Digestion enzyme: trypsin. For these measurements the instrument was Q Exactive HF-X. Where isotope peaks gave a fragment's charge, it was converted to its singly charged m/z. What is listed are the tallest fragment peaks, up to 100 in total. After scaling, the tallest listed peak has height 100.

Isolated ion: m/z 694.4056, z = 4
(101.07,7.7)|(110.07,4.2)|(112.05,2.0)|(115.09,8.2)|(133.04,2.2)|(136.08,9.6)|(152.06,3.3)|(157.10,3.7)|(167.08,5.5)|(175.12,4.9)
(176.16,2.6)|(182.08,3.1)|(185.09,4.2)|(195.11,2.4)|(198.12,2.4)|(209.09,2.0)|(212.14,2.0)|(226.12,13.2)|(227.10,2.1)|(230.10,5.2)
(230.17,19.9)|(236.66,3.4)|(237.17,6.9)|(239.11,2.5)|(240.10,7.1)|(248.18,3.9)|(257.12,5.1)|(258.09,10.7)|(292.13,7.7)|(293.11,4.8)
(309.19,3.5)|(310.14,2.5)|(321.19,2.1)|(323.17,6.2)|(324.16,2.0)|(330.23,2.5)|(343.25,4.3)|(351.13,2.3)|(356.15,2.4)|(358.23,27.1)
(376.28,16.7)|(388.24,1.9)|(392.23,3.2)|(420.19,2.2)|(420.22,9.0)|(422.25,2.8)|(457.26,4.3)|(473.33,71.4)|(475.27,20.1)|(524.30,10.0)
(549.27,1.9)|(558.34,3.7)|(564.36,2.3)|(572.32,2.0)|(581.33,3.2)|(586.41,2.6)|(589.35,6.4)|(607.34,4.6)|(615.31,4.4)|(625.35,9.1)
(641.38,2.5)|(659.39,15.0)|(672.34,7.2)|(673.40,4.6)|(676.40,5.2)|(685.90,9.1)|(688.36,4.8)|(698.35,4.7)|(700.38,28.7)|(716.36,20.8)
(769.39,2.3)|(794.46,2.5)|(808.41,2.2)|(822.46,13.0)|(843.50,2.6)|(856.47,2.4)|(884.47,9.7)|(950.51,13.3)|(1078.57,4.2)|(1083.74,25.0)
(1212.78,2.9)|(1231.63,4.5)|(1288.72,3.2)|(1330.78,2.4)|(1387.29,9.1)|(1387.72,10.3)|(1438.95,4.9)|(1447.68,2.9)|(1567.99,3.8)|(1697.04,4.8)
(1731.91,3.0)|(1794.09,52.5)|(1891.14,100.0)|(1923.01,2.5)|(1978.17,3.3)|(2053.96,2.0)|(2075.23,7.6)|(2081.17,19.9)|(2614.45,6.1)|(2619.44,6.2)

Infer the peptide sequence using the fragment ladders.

Taking the precursor at m/z 694.4056 with its charge of 4+, we get a neutral mass of 2773.593 Da.

y series, reading in from the C-terminus, initial value water plus a proton (19.018):
y1 175.12: +156.10 = R
y 1083.74: +908.62 = a stretch of undetermined residues
y 1212.78: +129.04 = E
y 1438.95: +226.17 = maybe L/I + L/I
y 1567.99: +129.04 = E
y 1697.04: +129.05 = E
y 1794.09: +97.05 = P
y 1891.14: +97.05 = P
y 1978.17: +87.03 = S
y 2075.23: +97.06 = P
Mass difference, last y ion to MH+: 699.37 = a stretch of undetermined residues

b ladder, starting at 1.007 for a proton, read from the N-terminus:
b2 388.24: +387.23 = tentatively A + S, or G + T, after taking off the terminal +229.16, order unknown
b3 475.27: +87.03 = S
b4 572.32: +97.05 = P
b5 700.38: +128.06 = Q
b7 884.47: +184.09 = tentatively P + S, order unknown
b9 1078.57: +194.10 = tentatively G + H, or P + P, order unknown

Sequence with mass gaps: {387.23}SPQPSPPEE{226.17}E{908.62}R.

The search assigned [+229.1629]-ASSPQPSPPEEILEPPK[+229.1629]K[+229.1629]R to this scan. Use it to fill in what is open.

[+229.1629]-AS accounts for the 387.23 gap (calc. 387.232).
IL accounts for the 226.17 gap (calc. 226.168).
PPK[+229.1629]K[+229.1629] accounts for the 908.62 gap (calc. 908.621).
Total: 2773.595 Da calculated, 2773.593 Da from the precursor.

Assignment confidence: near certain
Labelled peaks: Imm-Q (101.07); y1 (175.12); tag ion (230.17); internal PQP (323.17); internal PPE (324.16); internal PEE (356.15); b2 (388.24); b3-H2O (457.26); b3 (475.27); b4 (572.32); b5 (700.38); a7 (856.47); b7 (884.47); b9 (1078.57); y5 (1083.74); y6 (1212.78); y8 (1438.95); y9 (1567.99); y10 (1697.04); y11 (1794.09); y12 (1891.14); y13 (1978.17); y14 (2075.23)